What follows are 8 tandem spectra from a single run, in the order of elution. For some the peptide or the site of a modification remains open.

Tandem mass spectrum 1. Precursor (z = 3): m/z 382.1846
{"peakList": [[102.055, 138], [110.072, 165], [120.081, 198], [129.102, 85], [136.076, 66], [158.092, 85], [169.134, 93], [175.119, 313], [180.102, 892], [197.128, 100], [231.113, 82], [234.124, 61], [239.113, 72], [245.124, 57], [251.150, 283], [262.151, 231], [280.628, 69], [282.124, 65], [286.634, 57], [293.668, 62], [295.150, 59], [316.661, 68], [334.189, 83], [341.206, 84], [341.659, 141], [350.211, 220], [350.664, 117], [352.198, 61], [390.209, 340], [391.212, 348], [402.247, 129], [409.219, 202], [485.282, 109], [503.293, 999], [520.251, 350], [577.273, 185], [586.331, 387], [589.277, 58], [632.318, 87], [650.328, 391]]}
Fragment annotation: y1+ +R 175.119; y2+ +S 262.151; y3+ +F 409.219; y4+ +E[Dehydrated] 520.251; y5+ +G 577.273; b2+ +LH 251.150; b3+ +T 352.198; y1-NH3+ 158.092; y2-NH3+ 245.124; y3-H2O+ 391.212; y5-NH3++ 280.628; b3-H2O+ 334.189; imm E 102.055; imm H 110.072; imm F 120.081
Proposed peptide: LHTESGE[Dehydrated]FSR
Probability correct: 85%
Alternatives: none

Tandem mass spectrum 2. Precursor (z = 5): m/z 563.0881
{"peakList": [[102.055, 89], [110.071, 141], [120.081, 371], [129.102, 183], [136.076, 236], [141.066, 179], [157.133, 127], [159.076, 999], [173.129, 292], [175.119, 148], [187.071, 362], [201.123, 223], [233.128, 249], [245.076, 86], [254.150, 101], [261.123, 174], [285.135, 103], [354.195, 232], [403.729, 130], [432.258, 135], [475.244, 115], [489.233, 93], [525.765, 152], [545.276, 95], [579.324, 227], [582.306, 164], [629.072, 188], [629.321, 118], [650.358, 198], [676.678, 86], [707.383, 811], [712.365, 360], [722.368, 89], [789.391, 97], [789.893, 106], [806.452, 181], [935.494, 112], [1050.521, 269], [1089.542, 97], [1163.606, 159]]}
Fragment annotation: y1+ +R 175.119; y3+ +KE 432.258; y4+ +F 579.324; y5+ +A 650.358; y6+ +G 707.383; y6++ 354.195; y7+ +V 806.452; y7++ 403.729; y8+ +E 935.494; y9+ +D 1050.521; y9++ 525.765; y10+ +I 1163.606; y10++ 582.306; y12++ +PY 712.365; y12+++ 475.244; y17+++ 676.678; y18+++ +H 722.368; b2+ +DA 187.071; a2+ 159.076; int. IS-CO 173.129; int. IS 201.123; int. PY-CO 233.128; int. DE 245.076; int. PY 261.123; int. FH 285.135; int. PYID 489.233; imm E 102.055; imm H 110.071; imm F 120.081; imm Y 136.076
Proposed peptide: DAISIFHYAK[Carbamidomethyl]GQPYIDEVGAFKER
Probability correct: 35%
Alternatives: DAISIFH[Carbamidomethyl]YAKGQPYIDEVGAFKER, probability 30%
Same sequence; the site is what is uncertain.

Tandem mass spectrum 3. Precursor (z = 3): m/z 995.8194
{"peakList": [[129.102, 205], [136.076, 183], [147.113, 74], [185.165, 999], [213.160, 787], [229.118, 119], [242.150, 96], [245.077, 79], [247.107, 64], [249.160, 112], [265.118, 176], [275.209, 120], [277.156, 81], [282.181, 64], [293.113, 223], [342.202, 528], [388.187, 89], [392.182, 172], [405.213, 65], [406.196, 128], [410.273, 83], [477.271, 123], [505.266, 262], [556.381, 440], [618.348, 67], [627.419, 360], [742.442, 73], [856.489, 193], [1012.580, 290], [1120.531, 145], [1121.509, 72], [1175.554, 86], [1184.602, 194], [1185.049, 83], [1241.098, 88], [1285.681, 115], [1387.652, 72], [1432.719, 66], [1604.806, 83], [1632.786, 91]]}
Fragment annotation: no ion series assigned
Proposed peptide: unknown

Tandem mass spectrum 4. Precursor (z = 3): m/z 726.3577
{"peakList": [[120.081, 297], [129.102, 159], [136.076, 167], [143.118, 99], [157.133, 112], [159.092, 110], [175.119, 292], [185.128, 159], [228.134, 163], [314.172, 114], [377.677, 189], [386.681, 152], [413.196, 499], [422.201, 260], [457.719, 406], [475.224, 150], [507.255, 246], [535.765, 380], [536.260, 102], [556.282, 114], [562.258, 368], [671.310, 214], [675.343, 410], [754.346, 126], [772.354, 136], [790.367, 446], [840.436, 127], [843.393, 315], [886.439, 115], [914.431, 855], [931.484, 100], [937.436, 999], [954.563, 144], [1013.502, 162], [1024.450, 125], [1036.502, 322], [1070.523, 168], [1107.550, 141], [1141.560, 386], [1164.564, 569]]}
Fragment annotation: y1+ +R 175.119; y4+ +NAD 475.224; y5+ +S 562.258; y6+ +I 675.343; y7+ +D 790.367; y8+ +F 937.436; y9+ +V 1036.502; y10+ +A 1107.550; y11+ +G 1164.564; b6+ 556.282; b7+ +D 671.310; b8+ +T 772.354; b8++ 386.681; b9+ +A 843.393; b9++ 422.201; b10+ +A 914.431; b10++ 457.719; b11+ +V 1013.502; b11++ 507.255; b12+ +G 1070.523; b12++ 535.765; b13+ +A 1141.560; b8-H2O+ 754.346; b8-H2O++ 377.677; b9-H2O++ 413.196; a10+ 886.439; int. AVG 228.134; imm F 120.081
Proposed peptide: [Formyl]-RGTGGVDTAAVGAVFDISNADR
Probability correct: 60%
Alternatives: RGT[Formyl]GGVDTAAVGAVFDISNADR, probability 15%
Same sequence; the site is what is uncertain.

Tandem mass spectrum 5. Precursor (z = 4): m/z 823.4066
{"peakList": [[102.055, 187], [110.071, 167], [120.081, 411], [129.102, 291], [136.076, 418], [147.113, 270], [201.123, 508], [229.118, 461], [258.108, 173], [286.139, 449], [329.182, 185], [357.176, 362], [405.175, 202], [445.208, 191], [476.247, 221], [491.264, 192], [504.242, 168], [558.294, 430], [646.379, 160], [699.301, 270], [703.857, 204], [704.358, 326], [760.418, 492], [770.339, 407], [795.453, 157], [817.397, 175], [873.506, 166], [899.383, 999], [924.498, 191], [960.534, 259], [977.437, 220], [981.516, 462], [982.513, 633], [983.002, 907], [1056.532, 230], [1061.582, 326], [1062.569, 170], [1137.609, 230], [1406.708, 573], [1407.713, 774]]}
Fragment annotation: y1+ +K 147.113; y6+ 646.379; y7+ +N 760.418; y8+ +L 873.506; y9+ +S 960.534; y10+ +T 1061.582; b5+ 699.301; b6+ +A 770.339; b7+ +E 899.383; b18++ 977.437; y1-H2O+ 129.102; y15-H2O++ 795.453; int. VAD 286.139; imm E 102.055; imm Y 136.076
Proposed peptide: [Formyl]-QREEQAEPDGTEVADKAAYLTSLNSADLLK
Probability correct: 35%
Alternatives: none

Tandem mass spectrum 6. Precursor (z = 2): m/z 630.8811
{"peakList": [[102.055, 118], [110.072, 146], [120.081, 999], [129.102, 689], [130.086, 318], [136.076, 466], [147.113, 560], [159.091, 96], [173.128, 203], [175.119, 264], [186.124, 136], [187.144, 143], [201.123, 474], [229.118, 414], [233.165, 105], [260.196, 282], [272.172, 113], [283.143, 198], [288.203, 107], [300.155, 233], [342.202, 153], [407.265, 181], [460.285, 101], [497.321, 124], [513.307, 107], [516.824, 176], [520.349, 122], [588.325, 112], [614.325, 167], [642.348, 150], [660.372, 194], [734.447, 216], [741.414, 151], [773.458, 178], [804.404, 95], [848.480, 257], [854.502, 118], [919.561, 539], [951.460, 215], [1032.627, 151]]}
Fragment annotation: y1+ +K 147.113; y2+ +L 260.196; y3+ +F 407.265; y4+ +L 520.349; y6+ +DV 734.447; y8+ +GK 919.561; y8++ 460.285; y9++ +L 516.824; b2+ +[Formyl]-SL 229.118; b3+ +L 342.202; b6+ +GKD 642.348; b7+ +V 741.414; b8+ +L 854.502; y1-H2O+ 129.102; y1-NH3+ 130.086; a2+ 201.123; int. GK 186.124; imm F 120.081
Proposed peptide: [Formyl]-SLLGKDVLFLK
Probability correct: 70%
Alternatives: S[Formyl]LLGKDVLFLK, probability 15%
Same sequence; the site is what is uncertain.

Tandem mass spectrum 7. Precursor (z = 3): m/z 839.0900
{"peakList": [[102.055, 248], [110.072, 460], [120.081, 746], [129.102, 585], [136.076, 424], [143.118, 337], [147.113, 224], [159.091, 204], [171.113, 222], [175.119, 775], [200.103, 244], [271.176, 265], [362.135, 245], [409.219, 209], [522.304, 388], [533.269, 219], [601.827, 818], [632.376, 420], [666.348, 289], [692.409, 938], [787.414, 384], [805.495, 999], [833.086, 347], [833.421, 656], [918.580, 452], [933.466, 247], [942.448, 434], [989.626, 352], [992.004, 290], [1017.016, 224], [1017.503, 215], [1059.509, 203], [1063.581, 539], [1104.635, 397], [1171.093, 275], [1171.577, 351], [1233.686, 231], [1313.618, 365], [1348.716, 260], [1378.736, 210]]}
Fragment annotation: no ion series assigned
Proposed peptide: unknown

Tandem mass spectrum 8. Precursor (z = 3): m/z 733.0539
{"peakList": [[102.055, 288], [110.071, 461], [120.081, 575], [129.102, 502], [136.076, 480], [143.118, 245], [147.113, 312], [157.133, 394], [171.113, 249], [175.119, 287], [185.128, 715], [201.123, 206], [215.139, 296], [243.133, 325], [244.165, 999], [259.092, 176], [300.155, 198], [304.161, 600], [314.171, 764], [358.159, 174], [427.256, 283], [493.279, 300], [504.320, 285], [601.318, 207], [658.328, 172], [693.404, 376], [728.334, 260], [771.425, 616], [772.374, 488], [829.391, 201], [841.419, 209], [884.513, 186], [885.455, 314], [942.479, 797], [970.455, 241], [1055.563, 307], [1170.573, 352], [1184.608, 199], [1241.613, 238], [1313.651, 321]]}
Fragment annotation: y1+ +K 147.113; y2+ +P 244.165; y5+ +ELD 601.318; y7+ +GI 771.425; y8+ +L 884.513; b5+ 658.328; b6+ +N 772.374; b7+ +L 885.455; b8+ +G 942.479; b9+ +L 1055.563; b10+ +E 1184.608; b11+ +E 1313.651; y1-H2O+ 129.102; int. GLE 300.155; int. ELD 358.159; imm E 102.055; imm F 120.081
Proposed peptide: [Formyl]-RPFTQNLGLEELGIELDPK
Probability correct: 55%
Alternatives: RPFT[Formyl]QNLGLEELGIELDPK, probability 20%
Same sequence; the site is what is uncertain.

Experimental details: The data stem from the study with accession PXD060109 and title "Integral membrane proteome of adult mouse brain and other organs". Sampled organism(s): Mus musculus. The sample: genotype: wild type; material: skeletal muscle; extract: integral membrane fraction (carbonate-extracted); time: adult. Digestion was done with trypsin.